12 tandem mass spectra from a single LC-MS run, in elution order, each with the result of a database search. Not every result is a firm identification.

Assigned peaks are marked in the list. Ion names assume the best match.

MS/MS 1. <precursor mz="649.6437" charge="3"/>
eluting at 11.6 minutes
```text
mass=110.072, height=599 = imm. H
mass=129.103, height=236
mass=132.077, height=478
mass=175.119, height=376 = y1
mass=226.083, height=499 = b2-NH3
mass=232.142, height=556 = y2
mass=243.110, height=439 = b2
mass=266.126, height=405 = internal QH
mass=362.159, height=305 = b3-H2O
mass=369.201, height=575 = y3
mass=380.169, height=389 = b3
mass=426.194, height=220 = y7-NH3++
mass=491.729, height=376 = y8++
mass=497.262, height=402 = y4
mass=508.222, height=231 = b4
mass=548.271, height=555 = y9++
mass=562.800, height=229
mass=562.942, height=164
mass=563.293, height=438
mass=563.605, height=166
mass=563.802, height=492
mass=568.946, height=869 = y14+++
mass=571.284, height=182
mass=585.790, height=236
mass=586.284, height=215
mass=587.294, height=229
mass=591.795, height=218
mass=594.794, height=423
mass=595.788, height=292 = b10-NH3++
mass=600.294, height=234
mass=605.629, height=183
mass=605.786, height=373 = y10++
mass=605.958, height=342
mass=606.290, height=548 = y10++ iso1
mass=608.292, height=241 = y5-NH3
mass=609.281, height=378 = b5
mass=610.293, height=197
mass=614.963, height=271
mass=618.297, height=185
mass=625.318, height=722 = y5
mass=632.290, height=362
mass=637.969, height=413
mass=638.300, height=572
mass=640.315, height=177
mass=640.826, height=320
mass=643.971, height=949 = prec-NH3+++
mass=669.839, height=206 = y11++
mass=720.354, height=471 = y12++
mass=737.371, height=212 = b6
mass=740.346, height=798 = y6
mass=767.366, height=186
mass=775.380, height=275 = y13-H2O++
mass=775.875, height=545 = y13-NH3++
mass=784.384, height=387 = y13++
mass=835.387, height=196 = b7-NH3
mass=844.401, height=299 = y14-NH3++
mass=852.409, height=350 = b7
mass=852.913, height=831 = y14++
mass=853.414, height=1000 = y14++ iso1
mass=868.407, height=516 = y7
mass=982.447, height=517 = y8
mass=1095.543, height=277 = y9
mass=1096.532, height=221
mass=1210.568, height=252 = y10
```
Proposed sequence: NQHQTKN[+0.9840]LNQDQQHGR
Estimated confidence: near certain, 99%
Share of listed intensity explained: 70% | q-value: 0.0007 | Taxon: Homo sapiens | Stretches of unproven order: N1-Q2

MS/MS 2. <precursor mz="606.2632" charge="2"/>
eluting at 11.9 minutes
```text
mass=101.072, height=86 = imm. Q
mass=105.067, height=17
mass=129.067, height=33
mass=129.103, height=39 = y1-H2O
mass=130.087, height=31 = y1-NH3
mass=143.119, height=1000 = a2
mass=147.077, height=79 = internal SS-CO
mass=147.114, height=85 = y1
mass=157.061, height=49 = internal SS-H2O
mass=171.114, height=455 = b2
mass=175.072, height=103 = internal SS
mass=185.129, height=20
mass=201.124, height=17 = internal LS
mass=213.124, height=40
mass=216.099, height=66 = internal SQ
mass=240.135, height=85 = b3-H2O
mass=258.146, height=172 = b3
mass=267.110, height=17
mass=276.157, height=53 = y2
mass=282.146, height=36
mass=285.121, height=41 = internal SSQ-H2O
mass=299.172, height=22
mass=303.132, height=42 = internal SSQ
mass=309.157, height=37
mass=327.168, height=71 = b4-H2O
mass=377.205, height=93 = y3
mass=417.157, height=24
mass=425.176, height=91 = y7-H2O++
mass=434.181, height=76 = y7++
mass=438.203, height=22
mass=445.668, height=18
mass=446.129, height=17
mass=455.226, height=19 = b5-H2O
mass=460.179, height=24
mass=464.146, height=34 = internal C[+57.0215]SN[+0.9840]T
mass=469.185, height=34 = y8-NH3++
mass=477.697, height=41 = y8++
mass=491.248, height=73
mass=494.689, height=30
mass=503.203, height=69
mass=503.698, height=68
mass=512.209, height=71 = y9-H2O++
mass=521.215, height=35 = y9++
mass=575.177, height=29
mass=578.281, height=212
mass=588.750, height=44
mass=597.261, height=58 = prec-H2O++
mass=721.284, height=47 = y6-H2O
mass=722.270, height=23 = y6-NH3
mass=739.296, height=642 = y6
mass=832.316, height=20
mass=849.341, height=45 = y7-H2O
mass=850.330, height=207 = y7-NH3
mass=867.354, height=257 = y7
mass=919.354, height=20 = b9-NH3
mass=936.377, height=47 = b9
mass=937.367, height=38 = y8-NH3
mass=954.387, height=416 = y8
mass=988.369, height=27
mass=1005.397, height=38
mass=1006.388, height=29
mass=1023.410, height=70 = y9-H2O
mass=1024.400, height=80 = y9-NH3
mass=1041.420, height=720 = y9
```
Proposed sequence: GLSSQC[+57.0215]SN[+0.9840]TEK
Estimated confidence: very likely, 85%
Alternative assignments: other, long shot, 15%
Share of listed intensity explained: 85% | Taxon: Homo sapiens | Stretches of unproven order: G1-L2, C6-N8

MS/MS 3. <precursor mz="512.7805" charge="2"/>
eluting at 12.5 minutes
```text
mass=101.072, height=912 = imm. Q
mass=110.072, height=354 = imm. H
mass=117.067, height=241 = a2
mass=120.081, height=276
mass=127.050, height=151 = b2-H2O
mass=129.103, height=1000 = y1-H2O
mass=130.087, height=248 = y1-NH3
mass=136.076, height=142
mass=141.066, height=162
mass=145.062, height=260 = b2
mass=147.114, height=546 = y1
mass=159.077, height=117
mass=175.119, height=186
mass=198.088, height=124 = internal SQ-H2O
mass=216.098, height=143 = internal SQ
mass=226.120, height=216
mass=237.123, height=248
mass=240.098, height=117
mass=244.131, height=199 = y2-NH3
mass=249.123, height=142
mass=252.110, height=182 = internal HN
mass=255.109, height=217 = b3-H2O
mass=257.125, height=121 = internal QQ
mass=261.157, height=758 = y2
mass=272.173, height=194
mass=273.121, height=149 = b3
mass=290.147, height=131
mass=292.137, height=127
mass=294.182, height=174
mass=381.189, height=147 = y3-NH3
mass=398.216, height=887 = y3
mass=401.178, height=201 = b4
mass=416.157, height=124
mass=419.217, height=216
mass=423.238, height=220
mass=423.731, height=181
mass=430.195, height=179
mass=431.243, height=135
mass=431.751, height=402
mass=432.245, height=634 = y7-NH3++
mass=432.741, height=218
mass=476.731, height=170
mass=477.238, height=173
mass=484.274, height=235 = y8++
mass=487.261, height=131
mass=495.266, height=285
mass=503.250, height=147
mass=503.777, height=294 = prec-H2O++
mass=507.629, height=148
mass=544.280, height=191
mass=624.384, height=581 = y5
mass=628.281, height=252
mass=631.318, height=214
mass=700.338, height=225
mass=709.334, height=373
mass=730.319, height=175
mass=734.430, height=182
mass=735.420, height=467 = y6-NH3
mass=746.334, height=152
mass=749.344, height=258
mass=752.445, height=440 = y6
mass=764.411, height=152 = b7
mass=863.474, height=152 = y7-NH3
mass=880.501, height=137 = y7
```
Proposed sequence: GSQQLLHNK
Estimated confidence: near certain, 99%
Share of listed intensity explained: 59% | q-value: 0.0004 | Taxon: Homo sapiens | Termini: one end was not made by the enzyme | Stretches of unproven order: none

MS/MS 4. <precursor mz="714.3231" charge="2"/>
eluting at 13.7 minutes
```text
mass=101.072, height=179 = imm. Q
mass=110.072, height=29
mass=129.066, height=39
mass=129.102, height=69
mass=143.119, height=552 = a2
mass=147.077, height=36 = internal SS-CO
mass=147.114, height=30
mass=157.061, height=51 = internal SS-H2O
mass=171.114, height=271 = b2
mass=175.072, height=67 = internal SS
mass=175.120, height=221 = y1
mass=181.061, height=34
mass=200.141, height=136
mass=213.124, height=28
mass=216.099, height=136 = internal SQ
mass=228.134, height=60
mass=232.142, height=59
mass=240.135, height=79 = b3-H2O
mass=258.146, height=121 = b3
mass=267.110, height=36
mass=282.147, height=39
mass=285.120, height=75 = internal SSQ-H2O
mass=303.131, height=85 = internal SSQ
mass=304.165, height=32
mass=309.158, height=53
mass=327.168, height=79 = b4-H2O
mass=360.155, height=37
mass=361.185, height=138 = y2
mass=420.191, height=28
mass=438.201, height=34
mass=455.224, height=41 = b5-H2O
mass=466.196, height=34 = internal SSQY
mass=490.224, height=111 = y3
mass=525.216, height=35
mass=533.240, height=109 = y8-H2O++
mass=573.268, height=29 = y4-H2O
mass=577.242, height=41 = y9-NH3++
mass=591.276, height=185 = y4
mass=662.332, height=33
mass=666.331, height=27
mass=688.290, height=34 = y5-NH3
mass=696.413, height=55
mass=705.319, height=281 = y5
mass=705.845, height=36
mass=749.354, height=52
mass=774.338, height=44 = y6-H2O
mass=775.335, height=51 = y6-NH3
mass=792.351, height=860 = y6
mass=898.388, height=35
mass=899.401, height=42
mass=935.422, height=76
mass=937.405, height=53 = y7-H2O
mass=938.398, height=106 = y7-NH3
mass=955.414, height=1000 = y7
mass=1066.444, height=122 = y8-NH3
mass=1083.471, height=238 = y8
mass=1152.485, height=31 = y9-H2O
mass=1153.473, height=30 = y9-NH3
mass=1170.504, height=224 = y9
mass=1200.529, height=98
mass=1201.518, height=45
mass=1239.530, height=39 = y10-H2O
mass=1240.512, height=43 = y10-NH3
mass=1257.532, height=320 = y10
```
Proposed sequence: GISSQYSNTEE[+57.0215]R
Estimated confidence: toss-up, 55%
Alternative assignments: GISSQYSNTE[+57.0215]ER, long shot, 20%; other, long shot, 25%

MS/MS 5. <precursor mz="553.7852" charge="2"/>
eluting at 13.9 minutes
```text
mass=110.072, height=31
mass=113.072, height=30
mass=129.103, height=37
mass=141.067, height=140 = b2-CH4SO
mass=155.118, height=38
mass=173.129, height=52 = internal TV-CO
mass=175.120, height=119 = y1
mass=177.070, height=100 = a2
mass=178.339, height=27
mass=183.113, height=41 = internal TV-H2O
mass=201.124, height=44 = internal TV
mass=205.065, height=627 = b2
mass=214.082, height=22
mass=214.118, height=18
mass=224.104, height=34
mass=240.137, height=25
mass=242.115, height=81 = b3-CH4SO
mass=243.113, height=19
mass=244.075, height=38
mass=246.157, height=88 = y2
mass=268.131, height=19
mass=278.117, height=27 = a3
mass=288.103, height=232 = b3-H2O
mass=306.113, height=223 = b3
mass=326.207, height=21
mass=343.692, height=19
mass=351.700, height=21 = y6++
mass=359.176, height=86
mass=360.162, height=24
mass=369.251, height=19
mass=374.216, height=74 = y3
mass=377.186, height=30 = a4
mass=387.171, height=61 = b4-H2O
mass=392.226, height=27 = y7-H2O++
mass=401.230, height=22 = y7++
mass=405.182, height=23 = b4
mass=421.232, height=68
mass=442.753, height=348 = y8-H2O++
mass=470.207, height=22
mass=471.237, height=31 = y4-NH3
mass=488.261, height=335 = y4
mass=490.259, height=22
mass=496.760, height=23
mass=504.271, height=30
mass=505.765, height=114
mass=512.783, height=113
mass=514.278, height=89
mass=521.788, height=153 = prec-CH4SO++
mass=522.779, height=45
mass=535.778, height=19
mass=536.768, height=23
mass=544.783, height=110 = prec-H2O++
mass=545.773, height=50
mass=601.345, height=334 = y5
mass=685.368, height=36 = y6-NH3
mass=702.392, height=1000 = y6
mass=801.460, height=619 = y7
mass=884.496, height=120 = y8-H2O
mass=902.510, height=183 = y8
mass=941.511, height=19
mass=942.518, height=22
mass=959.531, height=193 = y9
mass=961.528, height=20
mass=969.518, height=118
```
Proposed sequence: M[+15.9949]GTVTLNQAR
Estimated confidence: near certain, 99%
Share of listed intensity explained: 81% | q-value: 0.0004 | Taxon: Homo sapiens | Termini: one end was not made by the enzyme | Stretches of unproven order: none

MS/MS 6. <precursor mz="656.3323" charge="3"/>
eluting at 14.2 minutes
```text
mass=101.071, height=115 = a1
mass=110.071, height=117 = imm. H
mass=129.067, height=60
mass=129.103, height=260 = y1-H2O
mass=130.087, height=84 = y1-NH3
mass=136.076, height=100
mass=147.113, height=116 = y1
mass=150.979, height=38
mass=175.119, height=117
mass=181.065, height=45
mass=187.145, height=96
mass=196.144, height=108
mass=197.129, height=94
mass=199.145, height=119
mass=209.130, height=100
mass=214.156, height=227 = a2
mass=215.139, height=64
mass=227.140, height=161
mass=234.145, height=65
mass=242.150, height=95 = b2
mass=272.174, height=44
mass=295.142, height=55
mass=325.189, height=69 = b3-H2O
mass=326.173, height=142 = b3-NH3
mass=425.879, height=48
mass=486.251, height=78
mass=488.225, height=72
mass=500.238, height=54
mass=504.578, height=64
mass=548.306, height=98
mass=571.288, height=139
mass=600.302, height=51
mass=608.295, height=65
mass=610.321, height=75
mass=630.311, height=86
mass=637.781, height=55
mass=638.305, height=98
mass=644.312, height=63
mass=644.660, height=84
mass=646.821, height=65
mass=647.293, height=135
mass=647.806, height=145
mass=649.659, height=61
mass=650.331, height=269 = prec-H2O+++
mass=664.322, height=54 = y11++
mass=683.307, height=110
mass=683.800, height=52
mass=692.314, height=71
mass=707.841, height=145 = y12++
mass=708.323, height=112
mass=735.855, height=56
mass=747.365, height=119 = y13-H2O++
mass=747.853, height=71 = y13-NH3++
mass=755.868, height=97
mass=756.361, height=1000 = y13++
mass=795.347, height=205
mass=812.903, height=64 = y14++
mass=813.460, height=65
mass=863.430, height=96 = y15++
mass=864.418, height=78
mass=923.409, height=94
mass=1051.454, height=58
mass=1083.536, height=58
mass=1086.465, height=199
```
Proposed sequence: QITIPSQEQEHSQKAN[+0.9840]K
Estimated confidence: long shot, 25%
Alternative assignments: QITIPSQEQ[+0.9840]EHSQKANK, long shot, 25%; QITIPSQ[+0.9840]EQEHSQKANK, long shot, 25%; QITIPSQEQEHSQ[+0.9840]KANK, long shot, 15%; other, long shot, 10%
Taxon: Homo sapiens

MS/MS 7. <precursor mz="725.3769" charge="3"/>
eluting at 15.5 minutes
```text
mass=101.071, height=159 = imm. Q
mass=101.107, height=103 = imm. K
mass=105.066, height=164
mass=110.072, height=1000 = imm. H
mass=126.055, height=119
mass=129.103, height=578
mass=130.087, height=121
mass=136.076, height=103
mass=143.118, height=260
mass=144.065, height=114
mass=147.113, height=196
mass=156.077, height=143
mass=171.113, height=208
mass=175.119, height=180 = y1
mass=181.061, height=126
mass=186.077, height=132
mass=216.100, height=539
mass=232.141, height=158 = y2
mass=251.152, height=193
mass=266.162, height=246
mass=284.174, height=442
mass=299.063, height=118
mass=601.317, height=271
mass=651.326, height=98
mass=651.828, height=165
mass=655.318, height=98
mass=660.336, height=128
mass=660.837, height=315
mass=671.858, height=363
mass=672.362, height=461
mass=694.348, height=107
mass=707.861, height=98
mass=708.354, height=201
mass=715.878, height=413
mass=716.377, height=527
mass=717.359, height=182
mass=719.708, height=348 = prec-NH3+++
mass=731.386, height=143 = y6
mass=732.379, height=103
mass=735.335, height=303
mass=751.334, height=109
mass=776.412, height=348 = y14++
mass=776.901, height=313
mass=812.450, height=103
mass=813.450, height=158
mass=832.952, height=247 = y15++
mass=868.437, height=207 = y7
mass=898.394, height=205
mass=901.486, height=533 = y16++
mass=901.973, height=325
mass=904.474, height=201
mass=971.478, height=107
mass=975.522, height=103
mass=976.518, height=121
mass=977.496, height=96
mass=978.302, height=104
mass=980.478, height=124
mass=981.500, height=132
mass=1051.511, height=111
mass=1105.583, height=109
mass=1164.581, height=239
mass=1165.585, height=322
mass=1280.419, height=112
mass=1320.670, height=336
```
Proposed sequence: SQ[+0.9840]RHLGGSQQLLHNKQEGR
Estimated confidence: long shot, 20%
Alternative assignments: SQRHLGGSQ[+0.9840]QLLHNKQEGR, long shot, 15%; SQRHLGGSQQ[+0.9840]LLHNKQEGR, long shot, 10%; SQR[+0.9840]HLGGSQQLLHNKQEGR, long shot, 5%; other, toss-up, 50%

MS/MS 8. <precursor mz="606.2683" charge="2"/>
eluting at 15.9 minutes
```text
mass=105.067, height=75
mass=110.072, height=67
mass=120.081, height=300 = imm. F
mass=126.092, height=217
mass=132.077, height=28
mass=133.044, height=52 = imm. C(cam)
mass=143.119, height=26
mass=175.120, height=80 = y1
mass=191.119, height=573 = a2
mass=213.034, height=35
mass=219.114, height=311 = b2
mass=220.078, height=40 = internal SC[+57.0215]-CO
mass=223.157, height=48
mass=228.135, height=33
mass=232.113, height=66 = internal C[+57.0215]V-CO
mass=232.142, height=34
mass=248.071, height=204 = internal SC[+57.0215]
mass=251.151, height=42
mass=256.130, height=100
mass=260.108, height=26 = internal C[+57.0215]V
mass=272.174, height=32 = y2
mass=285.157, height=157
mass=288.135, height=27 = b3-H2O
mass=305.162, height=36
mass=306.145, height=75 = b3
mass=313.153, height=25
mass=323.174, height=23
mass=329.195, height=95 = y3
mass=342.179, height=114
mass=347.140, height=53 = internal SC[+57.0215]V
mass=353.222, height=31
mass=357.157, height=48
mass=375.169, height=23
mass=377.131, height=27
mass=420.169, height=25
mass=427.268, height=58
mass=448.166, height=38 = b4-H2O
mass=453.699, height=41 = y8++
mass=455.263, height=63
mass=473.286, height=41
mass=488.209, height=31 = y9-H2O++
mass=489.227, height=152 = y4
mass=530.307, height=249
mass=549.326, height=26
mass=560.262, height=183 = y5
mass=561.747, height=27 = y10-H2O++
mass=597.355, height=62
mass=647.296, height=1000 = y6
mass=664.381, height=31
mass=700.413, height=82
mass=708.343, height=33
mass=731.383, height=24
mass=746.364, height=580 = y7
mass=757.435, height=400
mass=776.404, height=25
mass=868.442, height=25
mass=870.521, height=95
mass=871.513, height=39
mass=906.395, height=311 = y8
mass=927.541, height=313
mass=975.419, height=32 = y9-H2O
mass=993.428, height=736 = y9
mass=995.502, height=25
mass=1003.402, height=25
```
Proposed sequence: AFSC[+57.0215]VSAC[+57.0215]GPR
Estimated confidence: near certain, 99%
Share of listed intensity explained: 64% | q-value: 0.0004 | Stretches of unproven order: A1-F2

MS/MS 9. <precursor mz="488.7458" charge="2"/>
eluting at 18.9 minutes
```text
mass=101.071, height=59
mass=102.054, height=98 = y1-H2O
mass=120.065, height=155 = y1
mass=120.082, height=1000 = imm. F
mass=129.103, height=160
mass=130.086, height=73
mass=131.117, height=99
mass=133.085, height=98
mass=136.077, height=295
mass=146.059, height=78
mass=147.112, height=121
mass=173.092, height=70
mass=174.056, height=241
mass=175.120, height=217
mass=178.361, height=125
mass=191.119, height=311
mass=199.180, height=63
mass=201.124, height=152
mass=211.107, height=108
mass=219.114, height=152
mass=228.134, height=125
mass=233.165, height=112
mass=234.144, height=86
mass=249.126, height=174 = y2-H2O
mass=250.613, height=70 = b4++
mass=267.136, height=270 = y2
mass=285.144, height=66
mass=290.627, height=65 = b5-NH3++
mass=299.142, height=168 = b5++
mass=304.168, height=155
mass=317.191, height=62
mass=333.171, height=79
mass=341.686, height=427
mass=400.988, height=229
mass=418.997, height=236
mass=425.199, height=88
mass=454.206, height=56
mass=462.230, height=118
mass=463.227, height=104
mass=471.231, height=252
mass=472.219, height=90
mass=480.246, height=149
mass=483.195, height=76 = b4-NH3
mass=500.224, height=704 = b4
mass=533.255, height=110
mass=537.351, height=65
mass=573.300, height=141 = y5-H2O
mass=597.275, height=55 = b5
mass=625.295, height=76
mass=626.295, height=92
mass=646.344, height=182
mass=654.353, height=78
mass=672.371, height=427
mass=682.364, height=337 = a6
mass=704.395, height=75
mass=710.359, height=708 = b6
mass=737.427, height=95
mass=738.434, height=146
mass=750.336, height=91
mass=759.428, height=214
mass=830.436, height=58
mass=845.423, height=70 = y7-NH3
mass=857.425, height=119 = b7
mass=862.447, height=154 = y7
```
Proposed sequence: NDRNPLFT
Estimated confidence: very likely, 95%
Share of listed intensity explained: 40% | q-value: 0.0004 | Taxon: Homo sapiens | Termini: one end was not made by the enzyme | Stretches of unproven order: D2-N4

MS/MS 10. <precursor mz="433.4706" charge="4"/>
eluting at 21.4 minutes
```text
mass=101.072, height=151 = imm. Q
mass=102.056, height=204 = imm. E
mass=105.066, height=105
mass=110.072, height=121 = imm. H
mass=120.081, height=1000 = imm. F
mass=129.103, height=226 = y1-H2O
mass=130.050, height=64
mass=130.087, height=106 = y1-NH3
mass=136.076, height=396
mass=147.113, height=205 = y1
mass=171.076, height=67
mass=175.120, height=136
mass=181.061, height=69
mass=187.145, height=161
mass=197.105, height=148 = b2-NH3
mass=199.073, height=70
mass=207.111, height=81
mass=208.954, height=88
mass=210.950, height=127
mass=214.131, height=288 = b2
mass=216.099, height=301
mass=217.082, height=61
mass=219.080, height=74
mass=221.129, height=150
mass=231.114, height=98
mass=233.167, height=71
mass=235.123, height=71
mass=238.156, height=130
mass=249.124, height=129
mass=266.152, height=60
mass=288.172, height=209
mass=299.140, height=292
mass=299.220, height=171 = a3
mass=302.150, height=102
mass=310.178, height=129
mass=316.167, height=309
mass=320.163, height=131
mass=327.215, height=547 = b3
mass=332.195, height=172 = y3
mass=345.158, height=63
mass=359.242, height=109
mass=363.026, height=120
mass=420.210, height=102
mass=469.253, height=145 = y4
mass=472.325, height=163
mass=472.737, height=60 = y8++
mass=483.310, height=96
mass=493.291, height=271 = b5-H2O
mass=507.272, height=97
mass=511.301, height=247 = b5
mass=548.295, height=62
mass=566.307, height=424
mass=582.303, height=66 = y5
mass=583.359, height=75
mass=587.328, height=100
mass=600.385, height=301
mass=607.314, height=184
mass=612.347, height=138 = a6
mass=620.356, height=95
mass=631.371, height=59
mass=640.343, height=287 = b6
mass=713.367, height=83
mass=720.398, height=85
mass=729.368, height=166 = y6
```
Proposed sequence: GRLPSEFSQFP[+15.9949]HGQK
Estimated confidence: long shot, 25%
Alternative assignments: GRLPSEFSQFPH[+15.9949]GQK, long shot, 5%; other, likely, 70%

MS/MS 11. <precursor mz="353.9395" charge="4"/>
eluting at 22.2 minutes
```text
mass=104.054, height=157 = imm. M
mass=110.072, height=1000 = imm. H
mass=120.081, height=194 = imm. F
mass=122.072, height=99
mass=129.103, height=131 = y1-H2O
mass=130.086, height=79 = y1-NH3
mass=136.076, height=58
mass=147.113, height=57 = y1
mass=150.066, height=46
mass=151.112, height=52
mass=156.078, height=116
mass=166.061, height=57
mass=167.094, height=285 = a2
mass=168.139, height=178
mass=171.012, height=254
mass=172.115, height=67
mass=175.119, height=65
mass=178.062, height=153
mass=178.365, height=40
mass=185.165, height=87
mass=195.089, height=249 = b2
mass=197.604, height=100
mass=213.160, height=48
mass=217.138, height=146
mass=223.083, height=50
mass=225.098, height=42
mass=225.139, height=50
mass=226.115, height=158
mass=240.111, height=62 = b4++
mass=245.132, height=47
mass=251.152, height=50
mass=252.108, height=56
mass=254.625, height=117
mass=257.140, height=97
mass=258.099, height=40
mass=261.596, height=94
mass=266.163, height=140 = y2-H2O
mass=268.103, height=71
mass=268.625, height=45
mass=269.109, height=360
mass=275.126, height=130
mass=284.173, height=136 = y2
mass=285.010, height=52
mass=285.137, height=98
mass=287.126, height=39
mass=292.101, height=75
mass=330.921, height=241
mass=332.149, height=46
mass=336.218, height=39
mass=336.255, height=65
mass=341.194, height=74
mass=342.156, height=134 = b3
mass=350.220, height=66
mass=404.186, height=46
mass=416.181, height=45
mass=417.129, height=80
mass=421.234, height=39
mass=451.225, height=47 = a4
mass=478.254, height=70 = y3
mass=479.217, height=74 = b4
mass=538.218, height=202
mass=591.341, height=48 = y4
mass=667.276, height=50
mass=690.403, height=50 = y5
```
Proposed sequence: GHFHMIVIH[+57.0215]HK
Estimated confidence: likely, 70%
Alternative assignments: other, long shot, 30%

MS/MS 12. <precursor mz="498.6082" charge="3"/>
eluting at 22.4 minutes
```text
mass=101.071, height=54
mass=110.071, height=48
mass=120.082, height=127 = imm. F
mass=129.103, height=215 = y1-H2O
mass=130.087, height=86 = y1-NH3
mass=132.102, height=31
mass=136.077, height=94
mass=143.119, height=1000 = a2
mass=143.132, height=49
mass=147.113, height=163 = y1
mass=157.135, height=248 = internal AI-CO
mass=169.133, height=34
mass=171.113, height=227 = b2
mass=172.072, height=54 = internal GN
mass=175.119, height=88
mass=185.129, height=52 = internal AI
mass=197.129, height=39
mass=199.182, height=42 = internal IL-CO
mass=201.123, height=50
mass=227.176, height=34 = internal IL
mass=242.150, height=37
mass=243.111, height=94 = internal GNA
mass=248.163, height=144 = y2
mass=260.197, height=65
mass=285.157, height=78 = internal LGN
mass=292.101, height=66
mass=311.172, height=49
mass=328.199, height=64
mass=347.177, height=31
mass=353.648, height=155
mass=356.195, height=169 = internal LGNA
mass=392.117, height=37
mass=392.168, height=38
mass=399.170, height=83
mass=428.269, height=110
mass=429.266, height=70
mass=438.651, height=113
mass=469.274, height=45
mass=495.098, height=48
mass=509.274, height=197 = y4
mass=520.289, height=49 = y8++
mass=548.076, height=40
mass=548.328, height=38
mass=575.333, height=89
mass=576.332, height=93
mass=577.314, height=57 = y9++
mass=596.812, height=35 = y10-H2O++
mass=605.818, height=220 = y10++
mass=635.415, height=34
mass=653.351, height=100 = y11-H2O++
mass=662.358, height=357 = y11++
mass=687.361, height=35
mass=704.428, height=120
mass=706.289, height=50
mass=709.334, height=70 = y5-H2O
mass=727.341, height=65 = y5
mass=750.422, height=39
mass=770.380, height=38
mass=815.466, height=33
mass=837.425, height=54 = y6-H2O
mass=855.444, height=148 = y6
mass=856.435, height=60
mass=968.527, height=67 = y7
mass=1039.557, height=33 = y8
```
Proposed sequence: GILGNAIKW[+31.9898]NFTK
Estimated confidence: very likely, 90%
Share of listed intensity explained: 66% | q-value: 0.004 | Taxon: Homo sapiens | Stretches of unproven order: G1-I2, N10-F11

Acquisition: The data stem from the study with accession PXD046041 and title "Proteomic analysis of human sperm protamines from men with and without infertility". The biological source of the sample is Homo sapiens. The sample: material: sperm; extract: acid-extracted protamines, gel bands of protamine 1 and 2. Protein digestion was performed with trypsin. The mass spectrometer used for acquisition was Orbitrap Fusion Lumos.